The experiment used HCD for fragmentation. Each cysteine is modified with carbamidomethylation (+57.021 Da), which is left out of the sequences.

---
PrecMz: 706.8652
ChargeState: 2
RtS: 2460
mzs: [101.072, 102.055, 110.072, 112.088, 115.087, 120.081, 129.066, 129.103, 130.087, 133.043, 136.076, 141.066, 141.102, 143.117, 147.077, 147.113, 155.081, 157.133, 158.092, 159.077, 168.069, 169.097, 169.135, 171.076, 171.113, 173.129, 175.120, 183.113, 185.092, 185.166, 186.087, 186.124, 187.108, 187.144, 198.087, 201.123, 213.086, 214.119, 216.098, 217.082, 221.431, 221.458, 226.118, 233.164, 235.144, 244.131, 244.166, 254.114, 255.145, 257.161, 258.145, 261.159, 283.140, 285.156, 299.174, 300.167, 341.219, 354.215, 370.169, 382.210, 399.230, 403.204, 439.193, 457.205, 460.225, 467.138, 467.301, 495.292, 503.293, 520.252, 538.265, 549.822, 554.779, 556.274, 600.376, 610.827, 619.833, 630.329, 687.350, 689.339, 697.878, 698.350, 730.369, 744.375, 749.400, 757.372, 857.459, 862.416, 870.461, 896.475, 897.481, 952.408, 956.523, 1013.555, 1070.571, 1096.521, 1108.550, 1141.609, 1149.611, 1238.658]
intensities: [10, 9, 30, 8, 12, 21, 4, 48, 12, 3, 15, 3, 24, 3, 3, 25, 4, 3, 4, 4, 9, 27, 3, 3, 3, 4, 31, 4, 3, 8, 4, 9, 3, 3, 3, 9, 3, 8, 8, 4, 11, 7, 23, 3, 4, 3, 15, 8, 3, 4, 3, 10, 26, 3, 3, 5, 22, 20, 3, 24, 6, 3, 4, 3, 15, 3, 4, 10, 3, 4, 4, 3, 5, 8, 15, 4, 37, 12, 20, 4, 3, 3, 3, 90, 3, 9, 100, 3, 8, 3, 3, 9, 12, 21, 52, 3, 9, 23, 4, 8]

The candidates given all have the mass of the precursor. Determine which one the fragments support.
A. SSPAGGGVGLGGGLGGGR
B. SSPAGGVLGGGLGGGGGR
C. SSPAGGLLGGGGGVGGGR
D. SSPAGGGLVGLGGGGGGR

SSPAGGVLGGGLGGGGGR, listed as B.

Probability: 0.99
Peak annotations: 857.459 y11; 744.375 y10; 1070.571 y14; 619.833 y16(2+); 175.120 y1; 169.097 internal PA; 283.140 internal PAGG; 382.210 internal PAGGV; 141.102 internal PA-CO; 1141.609 y15; 226.118 internal PAG; 1013.555 y13; 687.350 y9; 460.225 y6; 630.329 y8; 956.523 y12; 495.292 internal PAGGVL; 101.072 internal AG-CO; 214.119 internal GGV; 556.274 b7; 254.114 b3-H2O; 112.088 imm R-NH3; 1238.658 y16; 186.087 internal AGG; 158.092 y1-NH3; 129.066 internal AG; 538.265 b7-H2O; 439.193 b6-H2O; 147.077 a2; 698.350 p-NH3(2+); 185.092 internal SP; 143.117 internal LG-CO; 403.204 y5; 244.131 a3; 285.156 internal AGGV; 457.205 b6; 171.113 internal LG